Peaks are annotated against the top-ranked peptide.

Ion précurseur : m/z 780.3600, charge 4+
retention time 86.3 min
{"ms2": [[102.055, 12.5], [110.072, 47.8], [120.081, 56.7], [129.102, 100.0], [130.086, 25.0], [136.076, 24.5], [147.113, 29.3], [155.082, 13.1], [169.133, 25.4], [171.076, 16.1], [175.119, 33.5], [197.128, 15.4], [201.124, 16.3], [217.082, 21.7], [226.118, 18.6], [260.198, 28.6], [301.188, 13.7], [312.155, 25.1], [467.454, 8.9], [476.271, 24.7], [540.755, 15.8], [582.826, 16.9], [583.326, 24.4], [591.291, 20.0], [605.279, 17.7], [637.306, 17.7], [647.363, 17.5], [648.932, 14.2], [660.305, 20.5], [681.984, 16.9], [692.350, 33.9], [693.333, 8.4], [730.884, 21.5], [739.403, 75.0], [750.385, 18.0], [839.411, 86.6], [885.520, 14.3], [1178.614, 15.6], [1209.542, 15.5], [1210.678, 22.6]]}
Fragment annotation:
| m/z | ion |
|---|---|
| 147.113 | y1 +K |
| 260.198 | y2 +L |
| 476.271 | y4 +TD |
| 591.291 | y5 +D |
| 692.350 | y6 +T |
| 839.411 | y7 +F |
| 637.306 | b5 |
| 750.385 | b6 +L |
| 540.755 | b9++ +SEN |
| 1209.542 | b10 +E |
| 605.279 | b10++ |
| 129.102 | y1-H2O |
| 130.086 | y1-NH3 |
| 226.118 | b2-NH3 |
| 169.133 | int(PV-CO) |
| 197.128 | int(PV) |
| 201.124 | int(LS) |
| 217.082 | int(SE) |
| 312.155 | int(PVD) |
| 102.055 | imm E |
| 110.072 | imm H |
| 120.081 | imm F |
Peptide candidates: {"NKEQHLSENEPVDTN(+0.98)SDNNLFTDTDLK": "25%", "NKEQHLSENEPVDTNSDN(+0.98)NLFTDTDLK": "25%", "NKEQHLSENEPVDTNSDNNLFTDTDLK via the M+1 peak": "20%", "NKEQHLSENEPVDTNSDNN(+0.98)LFTDTDLK": "20%"}
Source protein: Nibrin (NBN, O60934) | Location: 503-529 | Protein's organism: Homo sapiens | Precursor neutral mass: 3117.411 Da

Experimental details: The sample is from Homo sapiens. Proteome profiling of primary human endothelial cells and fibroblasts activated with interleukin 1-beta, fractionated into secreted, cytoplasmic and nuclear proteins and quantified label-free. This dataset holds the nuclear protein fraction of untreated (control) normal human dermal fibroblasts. Experimental condition: material: primary fibroblasts; treatment: untreated control; extract: nuclear protein fraction; method: LC-MS/MS Q Exactive, data-dependent, label-free. Digested with trypsin. Acquired with HCD fragmentation.